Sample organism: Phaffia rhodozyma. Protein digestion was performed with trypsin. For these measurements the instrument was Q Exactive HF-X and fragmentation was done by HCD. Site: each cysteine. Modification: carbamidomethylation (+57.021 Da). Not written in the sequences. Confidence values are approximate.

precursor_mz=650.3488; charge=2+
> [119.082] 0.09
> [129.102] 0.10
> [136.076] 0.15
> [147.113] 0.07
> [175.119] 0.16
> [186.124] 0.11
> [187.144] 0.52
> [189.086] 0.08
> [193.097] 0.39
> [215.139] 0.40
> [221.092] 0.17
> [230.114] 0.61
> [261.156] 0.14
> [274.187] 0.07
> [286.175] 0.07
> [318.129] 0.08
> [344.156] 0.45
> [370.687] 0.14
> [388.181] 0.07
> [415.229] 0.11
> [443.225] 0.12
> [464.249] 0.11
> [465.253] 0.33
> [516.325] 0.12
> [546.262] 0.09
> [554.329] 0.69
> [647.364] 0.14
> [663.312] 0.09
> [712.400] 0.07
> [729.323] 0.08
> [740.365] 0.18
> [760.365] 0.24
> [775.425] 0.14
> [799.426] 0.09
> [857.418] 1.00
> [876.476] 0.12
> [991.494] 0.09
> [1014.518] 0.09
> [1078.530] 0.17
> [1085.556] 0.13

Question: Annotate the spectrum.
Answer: y1 = 147.113, y2 = 261.156, y5 = 554.329, y7 = 712.400, y8 = 799.426, y10 = 1014.518, y11 = 1085.556, b2 = 215.139, b3 = 286.175, y1-H2O = 129.102, a2 = 187.144

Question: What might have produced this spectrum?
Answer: TLATNSSAPPVNK - 99%

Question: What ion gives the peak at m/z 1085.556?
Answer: The peak at m/z 1085.556 is y11: the last 11 residues (ATNSSAPPVNK), charge 1+.

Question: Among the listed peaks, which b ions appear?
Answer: b2 and b3.